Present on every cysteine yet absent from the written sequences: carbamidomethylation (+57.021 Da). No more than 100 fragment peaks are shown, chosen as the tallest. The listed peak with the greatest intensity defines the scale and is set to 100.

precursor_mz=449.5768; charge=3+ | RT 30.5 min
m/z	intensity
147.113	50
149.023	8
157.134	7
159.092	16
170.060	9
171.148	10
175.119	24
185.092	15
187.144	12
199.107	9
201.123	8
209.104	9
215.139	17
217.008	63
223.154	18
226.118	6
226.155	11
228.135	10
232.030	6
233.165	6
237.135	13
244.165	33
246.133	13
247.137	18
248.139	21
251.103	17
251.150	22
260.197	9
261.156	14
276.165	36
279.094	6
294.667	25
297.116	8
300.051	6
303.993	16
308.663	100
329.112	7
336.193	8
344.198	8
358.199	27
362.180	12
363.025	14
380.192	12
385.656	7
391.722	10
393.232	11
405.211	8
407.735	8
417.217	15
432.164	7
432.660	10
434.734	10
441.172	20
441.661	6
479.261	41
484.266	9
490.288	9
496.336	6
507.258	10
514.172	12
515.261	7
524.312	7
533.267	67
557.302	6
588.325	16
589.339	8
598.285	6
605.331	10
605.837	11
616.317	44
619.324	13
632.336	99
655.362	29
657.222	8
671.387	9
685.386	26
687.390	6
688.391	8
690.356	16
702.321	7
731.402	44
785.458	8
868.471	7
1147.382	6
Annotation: 175.119 (y1); 276.165 (y2); 405.211 (y3); 533.267 (y4); 632.336 (y5); 731.402 (y6); 868.471 (y7); 434.734 (y7++); 484.266 (y8++); 605.331 (y10++); 251.150 (b2); 380.192 (b3); 479.261 (b4); 616.317 (b5); 308.663 (b5++); 358.199 (b6++); 407.735 (b7++); 515.261 (y4-H2O); 362.180 (b3-H2O); 223.154 (a2); 588.325 (a5); 228.135 (int(VQ)); 237.135 (int(VH)); 605.837 (y10++ isotope)
Ranked matches: {"HIEVHVVQETR": "very high, 99%"}
PTMs: none; Molecular formula: C58H95N19O18; Share of listed intensity explained: 46%; Bonds covered: 10 of 10; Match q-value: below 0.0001; Protein match: C-Jun-amino-terminal kinase-interacting protein 4 (SPAG9, A0A3Q1NAH5); Species: Bos taurus; Observed mass: 1345.709 Da; Order not fixed by the main ion series: none

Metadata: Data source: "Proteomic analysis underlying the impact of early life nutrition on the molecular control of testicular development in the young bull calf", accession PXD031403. The origin of the sample is Bos taurus. Sample details: material: testes parenchyma. The digesting enzyme was trypsin. The peptide ions were fragmented by HCD; the mass spectrometer was Q Exactive.